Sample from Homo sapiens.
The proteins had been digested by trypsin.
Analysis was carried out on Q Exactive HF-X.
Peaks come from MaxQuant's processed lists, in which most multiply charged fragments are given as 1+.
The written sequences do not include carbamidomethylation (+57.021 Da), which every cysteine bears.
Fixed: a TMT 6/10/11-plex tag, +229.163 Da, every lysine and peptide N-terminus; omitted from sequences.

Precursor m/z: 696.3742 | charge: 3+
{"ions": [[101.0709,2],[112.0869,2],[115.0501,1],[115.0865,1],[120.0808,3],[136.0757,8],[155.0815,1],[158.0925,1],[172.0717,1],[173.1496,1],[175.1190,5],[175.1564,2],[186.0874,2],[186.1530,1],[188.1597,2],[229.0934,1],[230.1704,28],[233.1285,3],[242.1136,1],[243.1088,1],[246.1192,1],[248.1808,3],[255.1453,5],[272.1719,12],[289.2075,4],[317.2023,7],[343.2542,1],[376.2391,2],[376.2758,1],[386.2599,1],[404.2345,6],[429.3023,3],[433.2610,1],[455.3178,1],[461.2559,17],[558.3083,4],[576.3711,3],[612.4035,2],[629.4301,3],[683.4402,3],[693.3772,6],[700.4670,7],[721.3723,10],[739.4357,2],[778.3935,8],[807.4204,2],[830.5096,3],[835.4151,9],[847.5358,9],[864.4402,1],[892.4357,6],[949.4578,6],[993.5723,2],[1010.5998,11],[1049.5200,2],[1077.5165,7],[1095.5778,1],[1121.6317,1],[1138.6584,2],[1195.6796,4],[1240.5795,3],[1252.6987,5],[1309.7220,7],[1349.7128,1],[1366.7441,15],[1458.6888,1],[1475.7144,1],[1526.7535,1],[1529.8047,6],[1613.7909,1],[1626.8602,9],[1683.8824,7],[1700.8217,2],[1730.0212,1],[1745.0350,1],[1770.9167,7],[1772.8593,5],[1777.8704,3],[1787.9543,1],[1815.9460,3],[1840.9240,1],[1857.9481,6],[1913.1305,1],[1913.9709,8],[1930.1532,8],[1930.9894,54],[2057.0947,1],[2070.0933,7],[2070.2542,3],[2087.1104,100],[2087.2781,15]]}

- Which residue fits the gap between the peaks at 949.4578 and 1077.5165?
  The observed gap, 128.0587, agrees with the residue mass of glutamine (Q), 128.0586.

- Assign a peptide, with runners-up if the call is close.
  #1 SSGPYGGGGQYFAKPR (confidence 99%)

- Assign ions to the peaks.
  precursor = 2087.1104, tag ion = 230.1704, b(3) = 461.2559, y(11) = 1366.7441, y(2) = 272.1719, y(6) = 1010.5998, b(5) = 721.3723, b(7) = 835.4151, y(5) = 847.5358, y(13) = 1626.8602, imm Y = 136.0757, b(6) = 778.3935, b(1) = 317.2023, y(15) = 1770.9167, y(4) = 700.4670, y(14) = 1683.8824, b(10) = 1077.5165, y(10) = 1309.7220, b(9) = 949.4578, b(8) = 892.4357, y(12) = 1529.8047, b(2) = 404.2345, a(5) = 693.3772, y(2)-NH3 = 255.1453, y(1) = 175.1190, y(9) = 1252.6987, y(8) = 1195.6796, b(4) = 558.3083, a(1) = 289.2075, b(14) = 1815.9460, int. FAK = 576.3711, y(3) = 629.4301, int. AK = 429.3023, y(4)-NH3 = 683.4402, y(5)-NH3 = 830.5096, b(11) = 1240.5795, imm F = 120.0808, imm Q = 101.0709, y(7) = 1138.6584, a(2) = 376.2391, int. YFAK = 739.4357, a(7) = 807.4204, y(3)-NH3 = 612.4035, int. GQ = 186.0874, imm R-NH3 = 112.0869, y(6)-NH3 = 993.5723, a(10) = 1049.5200, a(14) = 1787.9543, a(8) = 864.4402, a(3) = 433.2610, int. GP = 155.0815, int. GGQ = 243.1088, int. GGG = 172.0717, int. GGGG = 229.0934, y(11)-NH3 = 1349.7128, y(7)-NH3 = 1121.6317, int. GG = 115.0501, int. SGP = 242.1136, int. KP = 455.3178, b(13) = 1458.6888, y(1)-NH3 = 158.0925

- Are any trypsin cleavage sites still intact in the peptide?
  Zero.

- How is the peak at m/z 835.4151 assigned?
  That's b(7) at m/z 835.4151, in other words the first 7 residues (SSGPYGG), charge 1+.